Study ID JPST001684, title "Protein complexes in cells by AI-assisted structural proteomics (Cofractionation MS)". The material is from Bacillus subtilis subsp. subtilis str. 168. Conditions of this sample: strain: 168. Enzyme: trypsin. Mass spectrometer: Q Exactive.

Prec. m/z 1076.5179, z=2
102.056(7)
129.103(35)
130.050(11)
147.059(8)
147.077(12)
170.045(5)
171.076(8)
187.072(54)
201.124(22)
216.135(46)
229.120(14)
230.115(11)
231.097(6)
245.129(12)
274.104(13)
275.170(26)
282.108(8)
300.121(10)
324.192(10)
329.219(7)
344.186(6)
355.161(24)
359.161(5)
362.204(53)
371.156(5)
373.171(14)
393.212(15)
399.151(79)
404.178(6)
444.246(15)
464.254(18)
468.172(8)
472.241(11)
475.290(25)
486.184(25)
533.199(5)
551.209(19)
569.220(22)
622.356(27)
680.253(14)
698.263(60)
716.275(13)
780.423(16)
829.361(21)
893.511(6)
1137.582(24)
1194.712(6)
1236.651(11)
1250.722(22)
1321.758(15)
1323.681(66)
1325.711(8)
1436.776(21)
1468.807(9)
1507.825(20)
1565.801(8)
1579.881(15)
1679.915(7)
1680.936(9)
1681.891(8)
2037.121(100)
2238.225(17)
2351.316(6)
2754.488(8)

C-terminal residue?
It is glutamine (Q).

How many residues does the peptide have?
A total of 20 residues.

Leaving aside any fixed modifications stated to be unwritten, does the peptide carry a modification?
Yes, namely cyclisation to pyroglutamate on the N-terminus.

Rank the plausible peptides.
#1 (pyro)-QTGESTEISVDELSAFISKQ (firm)

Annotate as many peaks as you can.
147.08 = y1 | 275.17 = y2 | 362.20 = y3 | 475.29 = y4 | 622.36 = y5 | 780.42 = y7 | 893.51 = y8 | 1137.58 = y10 | 1236.65 = y11 | 1323.68 = y12 | 1436.78 = y13 | 1565.80 = y14 | 399.15 = b4 | 486.18 = b5 | 716.28 = b7 | 829.36 = b8 | 130.05 = y1-NH3 | 468.17 = b5-H2O | 569.22 = b6-H2O | 698.26 = b7-H2O | 371.16 = a4 | 187.07 = int GE | 201.12 = int IS | 216.14 = int SK | 231.10 = int TE | 274.10 = int GES | 329.22 = int ISK | 102.06 = immonium E

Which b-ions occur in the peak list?
b4, b5, b7 and b8.

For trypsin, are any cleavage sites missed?
Yes; the enzyme missed 1, after K19.

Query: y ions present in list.
y1, y2, y3, y4, y5, y7, y8, y10, y11, y12, y13 and y14.